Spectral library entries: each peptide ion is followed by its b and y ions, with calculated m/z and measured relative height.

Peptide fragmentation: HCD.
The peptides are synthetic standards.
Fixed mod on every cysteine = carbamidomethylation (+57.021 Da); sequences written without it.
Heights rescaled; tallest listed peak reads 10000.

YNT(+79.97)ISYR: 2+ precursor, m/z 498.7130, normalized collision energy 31
175.119 : 1899 <y1>; 278.114 : 2700 <b2>; 338.182 : 1400 <y2>; 425.214 : 10000 <y3>; 459.128 : 900 <b3>; 538.298 : 4199 <y4>
833.355 : 800 <y6>

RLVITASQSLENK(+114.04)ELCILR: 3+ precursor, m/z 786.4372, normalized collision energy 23
175.119 : 4700 <y1>; 288.203 : 2600 <y2>; 369.261 : 700 <b3>; 401.287 : 2900 <y3>; 478.780 : 2700 <b9++>; 482.345 : 1801 <b4>
523.295 : 1600 <y7++>; 561.318 : 5400 <y4>; 580.316 : 3401 <y8++>; 583.393 : 1100 <b5>; 599.843 : 800 <b11++>; 644.838 : 2100 <y9++>
654.430 : 2500 <b6>; 674.402 : 4199 <y5>; 701.380 : 3301 <y10++>; 741.462 : 1400 <b7>; 744.896 : 2300 <y11++>; 777.934 : 10000 <b13++>
803.444 : 7402 <y6>; 842.455 : 2800 <b14++>; 852.441 : 1400 <y13++>; 869.520 : 3501 <b8>; 898.997 : 3201 <b15++>; 956.552 : 3501 <b9>
1035.554 : 1899 <b17++>; 1045.582 : 2100 <y7>; 1069.636 : 4199 <b10>; 1092.096 : 2300 <b18++>; 1159.625 : 4299 <y8>; 1198.679 : 3301 <b11>
1288.668 : 3401 <y9>; 1312.722 : 1400 <b12>

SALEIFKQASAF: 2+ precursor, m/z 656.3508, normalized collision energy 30
159.076 : 4900 <b2>; 166.086 : 10000 <y1>; 237.123 : 5498 <y2>; 272.160 : 6299 <b3>; 324.155 : 1100 <y3>; 395.193 : 300 <y4>
401.203 : 9102 <b4>; 456.253 : 500 <y8++>; 459.258 : 1100 <b8++>; 494.777 : 800 <b9++>; 514.287 : 3201 <b5>; 520.774 : 400 <y9++>
523.251 : 1100 <y5>; 538.293 : 600 <b10++>; 573.811 : 300 <b11++>; 577.316 : 400 <y10++>; 651.346 : 4700 <y6>; 661.356 : 1600 <b6>
789.451 : 700 <b7>; 798.414 : 9800 <y7>; 911.499 : 6401 <y8>; 917.509 : 2300 <b8>; 988.546 : 3101 <b9>; 1040.541 : 4600 <y9>
1075.578 : 1899 <b10>; 1146.615 : 1400 <b11>; 1153.625 : 900 <y10>

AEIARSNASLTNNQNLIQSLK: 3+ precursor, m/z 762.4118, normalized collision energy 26
147.113 : 5220 <y1>; 201.087 : 2610 <b2>; 260.197 : 2610 <y2>; 347.229 : 6958 <y3>; 450.730 : 870 <b9++>; 475.287 : 7827 <y4>
507.272 : 870 <b10++>; 529.304 : 1305 <y9++>; 557.796 : 3479 <b11++>; 586.325 : 1305 <y10++>; 588.372 : 4783 <y5>; 628.341 : 2610 <b6>
671.839 : 2610 <b13++>; 701.456 : 3914 <y6>; 735.868 : 3044 <b14++>; 742.384 : 1305 <b7>; 792.890 : 1305 <b15++>; 813.421 : 4783 <b8>
815.499 : 9565 <y7>; 849.432 : 6958 <b16++>; 900.453 : 7827 <b9>; 943.557 : 3914 <y8>; 1013.537 : 10000 <b10>; 1057.600 : 4783 <y9>
1114.585 : 3914 <b11>; 1171.643 : 3479 <y10>; 1228.628 : 1305 <b12>; 1272.691 : 1305 <y11>

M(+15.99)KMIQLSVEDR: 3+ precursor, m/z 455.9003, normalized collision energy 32
175.119 : 3501 <y1>; 259.632 : 300 <y4++>; 276.138 : 1000 <b2>; 290.146 : 2900 <y2>; 324.664 : 500 <b5++>; 407.178 : 2100 <b3>
419.188 : 5298 <y3>; 520.262 : 1801 <b4>; 605.289 : 10000 <y5>; 648.321 : 1899 <b5>; 718.373 : 3999 <y6>; 761.405 : 200 <b6>
846.432 : 200 <y7>; 848.437 : 100 <b7>

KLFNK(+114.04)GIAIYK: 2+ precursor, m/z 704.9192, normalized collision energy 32
147.113 : 3601 <y1>; 242.186 : 1200 <b2>; 310.176 : 10000 <y2>; 389.255 : 900 <b3>; 423.260 : 1700 <y3>; 458.274 : 500 <b7++>
493.793 : 900 <b8++>; 494.297 : 2800 <y4>; 503.298 : 500 <b4>; 510.795 : 300 <y8++>; 550.335 : 300 <b9++>; 584.330 : 1100 <y9++>
607.381 : 400 <y5>; 640.872 : 600 <y10++>; 664.403 : 2700 <y6>; 745.436 : 1700 <b5>; 802.457 : 600 <b6>; 906.541 : 1400 <y7>
915.541 : 1801 <b7>; 986.578 : 4199 <b8>; 1020.584 : 2000 <y8>; 1099.662 : 4900 <b9>; 1167.652 : 4199 <y9>; 1262.726 : 1200 <b10>
1280.736 : 2000 <y10>

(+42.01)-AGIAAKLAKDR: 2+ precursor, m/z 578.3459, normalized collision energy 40
171.076 : 1200 <b2>; 175.119 : 8301 <y1>; 284.160 : 10000 <b3>; 290.146 : 1000 <y2>; 301.685 : 100 <y5++>; 355.198 : 4900 <b4>
365.732 : 1500 <y6++>; 401.251 : 800 <y7++>; 418.241 : 1400 <y3>; 426.235 : 500 <b5>; 436.769 : 1899 <y8++>; 489.278 : 5400 <y4>
493.311 : 400 <y9++>; 521.822 : 500 <y10++>; 602.362 : 7598 <y5>; 667.414 : 400 <b7>; 730.457 : 4500 <y6>; 801.494 : 6001 <y7>
872.531 : 9902 <y8>; 985.615 : 300 <y9>; 1042.637 : 500 <y10>

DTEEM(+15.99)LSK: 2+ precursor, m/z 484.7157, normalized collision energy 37
147.113 : 4399 <y1>; 217.082 : 4500 <b2>; 234.145 : 10000 <y2>; 346.124 : 400 <b3>; 347.229 : 5200 <y3>; 475.167 : 400 <b4>
494.264 : 3401 <y4>; 623.307 : 6299 <y5>; 752.349 : 5601 <y6>

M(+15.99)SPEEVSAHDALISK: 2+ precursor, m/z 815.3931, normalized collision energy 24
147.113 : 300 <y1>; 234.145 : 1600 <y2>; 235.075 : 1300 <b2>; 347.229 : 600 <y3>; 460.313 : 200 <y4>; 461.170 : 300 <b4>
531.350 : 400 <y5>; 585.312 : 200 <y11++>; 585.740 : 200 <b11++>; 590.213 : 600 <b5>; 642.282 : 200 <b12++>; 646.377 : 300 <y6>
689.281 : 700 <b6>; 698.359 : 10000 <y13++>; 741.875 : 500 <y14++>; 847.350 : 200 <b8>; 854.473 : 500 <y8>; 941.505 : 2500 <y9>
984.409 : 200 <b9>; 1040.573 : 1000 <y10>; 1099.436 : 400 <b10>; 1169.616 : 500 <y11>; 1170.473 : 200 <b11>; 1283.557 : 700 <b12>
1298.659 : 200 <y12>; 1395.711 : 1700 <y13>; 1396.641 : 1000 <b13>; 1482.743 : 200 <y14>; 1483.673 : 100 <b14>

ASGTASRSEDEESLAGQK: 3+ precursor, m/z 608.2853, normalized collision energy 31
147.113 : 200 <y1>; 159.076 : 2600 <b2>; 216.098 : 300 <b3>; 317.146 : 1000 <b4>; 388.183 : 300 <b5>; 631.316 : 1500 <b7>
674.821 : 3899 <y12++>; 718.348 : 10000 <b8>; 753.855 : 7300 <y14++>; 804.379 : 1899 <y15++>; 832.890 : 5000 <y16++>; 876.406 : 1300 <y17++>
1348.634 : 400 <y12>; 1435.666 : 200 <y13>

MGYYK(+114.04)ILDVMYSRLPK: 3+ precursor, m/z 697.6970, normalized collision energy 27
147.113 : 1400 <y1>; 189.069 : 1200 <b2>; 244.166 : 1801 <y2>; 352.133 : 1899 <b3>; 382.227 : 600 <y6++>; 447.747 : 800 <y7++>
497.281 : 2000 <y8++>; 549.768 : 1100 <b8++>; 554.795 : 1400 <y9++>; 600.383 : 1000 <y5>; 611.337 : 1000 <y10++>; 667.879 : 2500 <y11++>
757.334 : 1300 <b5>; 763.446 : 3899 <y6>; 788.948 : 4500 <y12++>; 870.479 : 6802 <y13++>; 894.487 : 3301 <y7>; 924.463 : 1200 <b14++>
952.011 : 3799 <y14++>; 980.522 : 10000 <y15++>; 983.502 : 800 <b7>; 993.555 : 1100 <y8>; 1098.529 : 1100 <b8>; 1108.582 : 1500 <y9>